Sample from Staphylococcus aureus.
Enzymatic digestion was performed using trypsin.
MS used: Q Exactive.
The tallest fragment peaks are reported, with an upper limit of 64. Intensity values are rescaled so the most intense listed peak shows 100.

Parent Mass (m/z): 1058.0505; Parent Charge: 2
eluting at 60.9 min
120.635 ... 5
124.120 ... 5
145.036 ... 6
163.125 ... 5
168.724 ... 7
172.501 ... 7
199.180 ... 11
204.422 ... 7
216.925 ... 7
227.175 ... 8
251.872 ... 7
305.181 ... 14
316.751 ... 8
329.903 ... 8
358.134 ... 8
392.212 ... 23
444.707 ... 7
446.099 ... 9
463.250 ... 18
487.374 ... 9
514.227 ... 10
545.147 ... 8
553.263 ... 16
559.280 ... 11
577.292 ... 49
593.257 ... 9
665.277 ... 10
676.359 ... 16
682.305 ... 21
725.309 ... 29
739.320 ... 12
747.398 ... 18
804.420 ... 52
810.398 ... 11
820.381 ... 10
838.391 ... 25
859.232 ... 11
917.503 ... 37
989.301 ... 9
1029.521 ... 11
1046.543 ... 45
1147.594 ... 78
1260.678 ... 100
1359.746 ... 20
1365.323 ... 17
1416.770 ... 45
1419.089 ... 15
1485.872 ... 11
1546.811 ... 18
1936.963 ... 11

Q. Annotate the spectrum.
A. {"305.181": "y3 +TGK", "392.212": "y4 +S", "463.250": "y5 +A", "577.292": "y6 +N", "676.359": "y7 +V", "747.398": "y8 +A", "804.420": "y9 +G", "917.503": "y10 +L", "1046.543": "y11 +E", "1147.594": "y12 +T", "1260.678": "y13 +L", "1359.746": "y14 +V", "1416.770": "y15 +G", "227.175": "b2 +IL", "559.280": "y6-H2O", "1029.521": "y11-NH3", "553.263": "b5-NH3", "682.305": "b6-NH3", "739.320": "b7-NH3", "838.391": "b8-NH3", "199.180": "a2", "358.134": "internal NNE"}

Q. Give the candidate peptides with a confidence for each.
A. ILDNNEGVLTELGAVNASTGK (confidence 0.99)

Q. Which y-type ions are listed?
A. y3, y4, y5, y6, y7, y8, y9, y10, y11, y12, y13, y14 and y15.

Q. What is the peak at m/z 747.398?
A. That's y8 at m/z 747.398, in other words the last 8 residues (AVNASTGK), charge 1+.

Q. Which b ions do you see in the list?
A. b2.